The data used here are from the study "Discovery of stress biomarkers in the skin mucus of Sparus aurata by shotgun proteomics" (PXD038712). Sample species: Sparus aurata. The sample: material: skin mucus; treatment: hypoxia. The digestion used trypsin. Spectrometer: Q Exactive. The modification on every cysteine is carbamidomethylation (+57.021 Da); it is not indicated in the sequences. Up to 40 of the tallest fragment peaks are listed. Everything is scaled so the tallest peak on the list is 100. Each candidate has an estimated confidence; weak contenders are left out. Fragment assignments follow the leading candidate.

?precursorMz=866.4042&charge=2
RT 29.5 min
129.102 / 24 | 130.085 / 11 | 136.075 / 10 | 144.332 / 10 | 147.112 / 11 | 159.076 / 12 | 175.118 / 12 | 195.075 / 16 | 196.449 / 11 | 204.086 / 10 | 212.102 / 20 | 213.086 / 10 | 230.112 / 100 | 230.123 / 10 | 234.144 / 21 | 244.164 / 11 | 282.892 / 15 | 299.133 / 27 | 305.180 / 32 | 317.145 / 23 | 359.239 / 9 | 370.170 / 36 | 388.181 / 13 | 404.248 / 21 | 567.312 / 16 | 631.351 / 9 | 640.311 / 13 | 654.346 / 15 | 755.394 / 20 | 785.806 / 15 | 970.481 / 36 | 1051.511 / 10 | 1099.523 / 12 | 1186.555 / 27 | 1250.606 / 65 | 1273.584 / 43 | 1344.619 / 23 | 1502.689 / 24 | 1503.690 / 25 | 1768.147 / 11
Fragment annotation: 147.112 y1, 234.144 y2, 305.180 y3, 404.248 y4, 567.312 y5, 654.346 y6, 755.394 y7, 970.481 y10, 1099.523 y11, 1186.555 y12, 1273.584 y13, 1344.619 y14, 1502.689 y16, 230.112 b2, 317.145 b3, 388.181 b4, 129.102 y1-H2O, 130.085 y1-NH3, 212.102 b2-H2O, 213.086 b2-NH3, 299.133 b3-H2O, 370.170 b4-H2O, 159.076 int(SA), 136.075 Imm-Y, 1503.690 y16 iso1
Best hit: TQSAASSEGSATSYVASK
Confidence: high
Molecular formula: C70H114N20O31 | Protein: Oligophrenin 1 (OPHN1, A0A671WTV3) | Residues: 743-760